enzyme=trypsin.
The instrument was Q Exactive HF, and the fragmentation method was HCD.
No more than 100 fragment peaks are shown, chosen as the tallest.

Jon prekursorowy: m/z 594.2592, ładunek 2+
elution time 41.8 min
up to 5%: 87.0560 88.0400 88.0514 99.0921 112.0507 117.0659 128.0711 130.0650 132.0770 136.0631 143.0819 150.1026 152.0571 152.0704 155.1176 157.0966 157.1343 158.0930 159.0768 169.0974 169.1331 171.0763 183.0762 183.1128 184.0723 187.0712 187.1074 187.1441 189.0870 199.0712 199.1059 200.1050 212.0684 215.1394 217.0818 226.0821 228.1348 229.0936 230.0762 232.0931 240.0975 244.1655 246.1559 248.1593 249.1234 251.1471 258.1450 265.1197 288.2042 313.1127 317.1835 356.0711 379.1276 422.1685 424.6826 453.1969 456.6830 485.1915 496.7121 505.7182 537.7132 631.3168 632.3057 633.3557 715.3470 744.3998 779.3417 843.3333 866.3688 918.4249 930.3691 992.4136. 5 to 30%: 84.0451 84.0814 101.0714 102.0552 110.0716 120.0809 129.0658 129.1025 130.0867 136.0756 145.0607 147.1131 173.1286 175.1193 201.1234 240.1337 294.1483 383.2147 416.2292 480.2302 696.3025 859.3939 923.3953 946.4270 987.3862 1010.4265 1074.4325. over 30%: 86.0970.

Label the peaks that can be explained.
147.11 [y1], 294.15 [y2], 480.23 [y3], 696.30 [y5], 843.33 [y6], 422.17 [y6++], 930.37 [y7], 987.39 [y8], 1074.43 [y9], 537.71 [y9++], 201.12 [b2], 258.15 [b3], 129.10 [y1-H2O], 130.09 [y1-NH3], 416.23 [y3-CH4SO], 632.31 [y5-CH4SO], 779.34 [y6-CH4SO], 866.37 [y7-CH4SO], 456.68 [y7-H2O++], 923.40 [y8-CH4SO], 485.19 [y8-H2O++], 1010.43 [y9-CH4SO], 505.72 [y9-CH4SO++], 183.11 [b2-H2O], 240.13 [b3-H2O], 173.13 [a2], 232.09 [int SGS], 379.13 [int SGSM(ox)], 84.08 [imm(K-NH3)], 86.10 [imm(L/I)], 88.04 [imm(D)]

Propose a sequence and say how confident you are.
{"ISGSM(ox)TDWM(ox)K": "99%"}